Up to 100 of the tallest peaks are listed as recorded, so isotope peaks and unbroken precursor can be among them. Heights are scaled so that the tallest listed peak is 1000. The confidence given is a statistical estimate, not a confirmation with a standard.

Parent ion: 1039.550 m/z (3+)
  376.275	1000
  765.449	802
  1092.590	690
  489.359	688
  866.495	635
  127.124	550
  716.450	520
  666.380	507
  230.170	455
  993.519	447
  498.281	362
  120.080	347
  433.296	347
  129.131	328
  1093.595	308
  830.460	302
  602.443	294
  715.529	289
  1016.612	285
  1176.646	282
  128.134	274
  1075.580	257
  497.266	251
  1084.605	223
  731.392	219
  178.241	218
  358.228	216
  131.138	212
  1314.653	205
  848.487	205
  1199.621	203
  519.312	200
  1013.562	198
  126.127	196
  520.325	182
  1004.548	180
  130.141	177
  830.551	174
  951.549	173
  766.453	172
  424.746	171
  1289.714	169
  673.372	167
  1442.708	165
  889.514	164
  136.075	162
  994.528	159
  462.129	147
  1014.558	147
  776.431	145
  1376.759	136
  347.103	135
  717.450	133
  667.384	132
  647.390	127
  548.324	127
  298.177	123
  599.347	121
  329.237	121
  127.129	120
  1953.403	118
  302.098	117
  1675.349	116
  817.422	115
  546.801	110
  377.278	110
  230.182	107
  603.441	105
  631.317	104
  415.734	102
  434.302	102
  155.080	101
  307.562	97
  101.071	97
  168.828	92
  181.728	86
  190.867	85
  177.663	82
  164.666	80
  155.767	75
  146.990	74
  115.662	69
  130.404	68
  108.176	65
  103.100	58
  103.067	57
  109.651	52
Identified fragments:
  376.275 y1
  489.359 y2
  602.443 y3
  715.529 y4
  830.551 y5
  1016.612 y7
  1176.646 y8
  1376.759 y10
  519.312 b3
  666.380 b4
  765.449 b5
  866.495 b6
  1013.562 b7
  1084.605 b8
  1199.621 b9
  1314.653 b10
  1442.708 b11
  848.487 b6-H2O
  302.098 int(ADD)
  347.103 int(C[Carbamidomethyl]GE)
  462.129 int(C[Carbamidomethyl]GED)
  101.071 imm(Q)
  120.080 imm(F)
  230.170 whole tag
  126.127 reporter ion
  127.124 reporter ion
  127.129 reporter ion
  128.134 reporter ion
  129.131 reporter ion
  130.141 reporter ion
  131.138 reporter ion
  377.278 y1 13C
  603.441 y3 13C
  667.384 b4 13C
  766.453 b5 13C
  1014.558 b7 13C
Sequence: [TMT6plex]-AFAFVTFADDQVAQSLC[Carbamidomethyl]GEDLIIK[TMT6plex], very strong
PTMs: a TMT 6/10/11-plex tag on the N-terminus, carbamidomethylation on C17 and a TMT 6/10/11-plex tag on K24
Molecular formula: C136[13C]8H224N30[15N]2O42S
Theoretical neutral mass: 3115.6306 Da
Matched intensity: 55%
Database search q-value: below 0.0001
Source protein: TAR DNA-binding protein 43 (TARDBP, A0ABI8AKF2)
Residues: 228-251
Precursor neutral mass: 3115.628 Da
Stretches of unproven order: A1-A3, V12-Q14, S15-L16, G18-E19

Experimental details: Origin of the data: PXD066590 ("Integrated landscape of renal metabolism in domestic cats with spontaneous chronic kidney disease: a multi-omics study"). Sample origin: Felis catus. Recorded for this sample: material: kidney cortex. Enzyme: trypsin. The spectra were recorded on Orbitrap Fusion Lumos.